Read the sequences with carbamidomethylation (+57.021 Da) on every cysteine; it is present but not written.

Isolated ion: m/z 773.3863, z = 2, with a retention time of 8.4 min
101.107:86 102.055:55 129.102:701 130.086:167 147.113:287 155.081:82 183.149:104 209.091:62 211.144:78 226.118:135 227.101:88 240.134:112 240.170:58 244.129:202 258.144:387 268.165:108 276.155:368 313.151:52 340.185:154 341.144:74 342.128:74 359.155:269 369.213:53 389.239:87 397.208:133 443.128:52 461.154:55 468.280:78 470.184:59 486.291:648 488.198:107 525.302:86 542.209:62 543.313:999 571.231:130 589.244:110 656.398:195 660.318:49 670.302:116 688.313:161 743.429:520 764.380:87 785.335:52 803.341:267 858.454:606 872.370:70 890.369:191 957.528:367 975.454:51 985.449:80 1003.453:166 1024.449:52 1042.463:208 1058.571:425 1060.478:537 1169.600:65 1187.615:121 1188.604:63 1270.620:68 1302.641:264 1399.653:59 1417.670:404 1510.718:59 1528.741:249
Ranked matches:
  KDDETVDSLGPLEK, probability 0.99
Precursor error: +0.7 ppm
Share of listed intensity explained: 93%
Backbone bonds with an ion: 13 of 13
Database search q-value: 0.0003
Observed mass: 1544.758 Da
Fragment ions:
* 101.11 = a1
* 102.06 = immonium E
* 129.10 = y1-18
* 130.09 = y1-17
* 147.11 = y1
* 155.08 = GP internal
* 183.15 = PL-28 internal
* 211.14 = PL internal
* 226.12 = b2-18
* 227.10 = b2-17
* 244.13 = b2
* 258.14 = y2-18
* 268.17 = LGP internal
* 276.16 = y2
* 340.19 = PLE internal
* 341.14 = b3-18
* 342.13 = b3-17
* 359.16 = b3
* 389.24 = y3
* 397.21 = GPLE internal
* 461.15 = DDET internal
* 468.28 = y4-18
* 470.18 = b4-18
* 486.29 = y4
* 488.20 = b4
* 525.30 = y5-18
* 543.31 = y5
* 571.23 = b5-18
* 589.24 = b5
* 656.40 = y6
* 660.32 = a6
* 670.30 = b6-18
* 688.31 = b6
* 743.43 = y7
* 764.38 = precursor-18^2
* 785.34 = b7-18
* 803.34 = b7
* 858.45 = y8
* 872.37 = b8-18
* 890.37 = b8
* 957.53 = y9
* 975.45 = a9
* 985.45 = b9-18
* 1003.45 = b9
* 1042.46 = b10-18
* 1058.57 = y10
* 1060.48 = b10
* 1169.60 = y11-18
* 1187.62 = y11
* 1270.62 = b12
* 1302.64 = y12
* 1399.65 = b13
* 1417.67 = y13

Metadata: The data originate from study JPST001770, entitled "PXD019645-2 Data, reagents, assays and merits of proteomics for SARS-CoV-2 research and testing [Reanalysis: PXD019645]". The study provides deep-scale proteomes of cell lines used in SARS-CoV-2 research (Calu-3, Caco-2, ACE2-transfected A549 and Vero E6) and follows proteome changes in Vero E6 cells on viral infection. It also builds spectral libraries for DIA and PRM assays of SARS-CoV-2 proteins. Protein cleavage by trypsin. The mass spectrometer was Orbitrap Fusion Lumos.